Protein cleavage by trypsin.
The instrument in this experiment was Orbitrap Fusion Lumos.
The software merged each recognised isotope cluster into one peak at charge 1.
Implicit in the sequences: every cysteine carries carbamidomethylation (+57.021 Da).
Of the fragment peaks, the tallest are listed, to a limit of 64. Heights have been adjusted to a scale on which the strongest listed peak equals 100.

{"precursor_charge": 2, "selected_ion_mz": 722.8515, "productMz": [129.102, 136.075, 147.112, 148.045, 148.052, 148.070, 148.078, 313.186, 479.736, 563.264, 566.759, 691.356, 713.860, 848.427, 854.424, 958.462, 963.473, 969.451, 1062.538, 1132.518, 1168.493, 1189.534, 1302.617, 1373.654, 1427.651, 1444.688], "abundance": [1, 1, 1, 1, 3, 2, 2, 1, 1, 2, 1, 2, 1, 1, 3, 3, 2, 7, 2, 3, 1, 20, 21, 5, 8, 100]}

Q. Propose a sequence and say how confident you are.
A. AALGYDYKGETEK, 0.99

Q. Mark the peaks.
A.
129.102,y1-H2O
136.075,imm(Y)
147.112,y1
313.186,b4
563.264,y5
566.759,y9(2+)
691.356,y6
854.424,y7
969.451,y8
1132.518,y9
1189.534,y10
1302.617,y11
1373.654,y12
1444.688,p

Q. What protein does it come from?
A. Hematopoietic lineage cell-specific protein (Hcls1, P49710), residues 171 to 183.

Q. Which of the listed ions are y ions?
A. y1, y5, y6, y7, y8, y9, y10, y11 and y12.